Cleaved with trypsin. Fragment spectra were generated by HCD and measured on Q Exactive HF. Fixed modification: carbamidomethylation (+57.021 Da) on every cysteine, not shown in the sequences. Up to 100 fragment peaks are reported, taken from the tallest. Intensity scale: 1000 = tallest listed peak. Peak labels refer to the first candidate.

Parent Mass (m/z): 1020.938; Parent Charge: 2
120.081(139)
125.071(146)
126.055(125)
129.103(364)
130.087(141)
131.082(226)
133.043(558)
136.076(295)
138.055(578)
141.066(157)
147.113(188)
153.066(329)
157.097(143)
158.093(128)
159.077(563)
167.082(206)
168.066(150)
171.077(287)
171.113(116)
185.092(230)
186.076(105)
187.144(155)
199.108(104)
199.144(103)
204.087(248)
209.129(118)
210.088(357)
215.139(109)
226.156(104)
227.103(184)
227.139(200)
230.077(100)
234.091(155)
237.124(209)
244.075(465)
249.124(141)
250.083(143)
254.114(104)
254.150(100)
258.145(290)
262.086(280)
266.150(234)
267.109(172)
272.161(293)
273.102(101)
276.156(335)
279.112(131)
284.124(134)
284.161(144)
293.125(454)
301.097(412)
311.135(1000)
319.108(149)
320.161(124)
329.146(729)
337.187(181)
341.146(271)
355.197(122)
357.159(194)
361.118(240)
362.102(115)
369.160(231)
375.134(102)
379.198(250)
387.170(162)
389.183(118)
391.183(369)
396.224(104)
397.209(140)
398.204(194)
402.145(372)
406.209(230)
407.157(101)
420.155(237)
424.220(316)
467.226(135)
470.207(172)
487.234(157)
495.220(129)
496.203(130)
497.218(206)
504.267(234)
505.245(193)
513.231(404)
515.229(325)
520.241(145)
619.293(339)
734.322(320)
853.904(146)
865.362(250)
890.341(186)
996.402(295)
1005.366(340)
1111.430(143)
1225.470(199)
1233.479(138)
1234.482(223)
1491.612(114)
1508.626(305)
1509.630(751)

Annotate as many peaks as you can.
147.113: y1; 276.156: y2; 391.183: y3; 504.267: y4; 619.293: y5; 734.322: y6; 865.362: y7; 996.402: y8; 1111.430: y9; 1225.470: y10; 1508.626: y13; 159.077: b2; 319.108: b3; 420.155: b4; 129.103: y1-H2O; 130.087: y1-NH3; 258.145: y2-H2O; 1491.612: y13-NH3; 141.066: b2-H2O; 301.097: b3-H2O; 402.145: b4-H2O; 515.229: b5-H2O; 131.082: a2; 266.150: int PSV-H2O; 284.161: int PSV; 329.146: int VND; 361.118: int NDM; 362.102: int MDD; 398.204: int PSVN; 513.231: int PSVND; 133.043: imm(C(cam))

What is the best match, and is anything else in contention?
- GTCTLPSVNDMMDDIDEK (confidence 0.99)

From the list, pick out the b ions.
b2, b3 and b4.

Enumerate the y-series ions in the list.
y1, y2, y3, y4, y5, y6, y7, y8, y9, y10 and y13.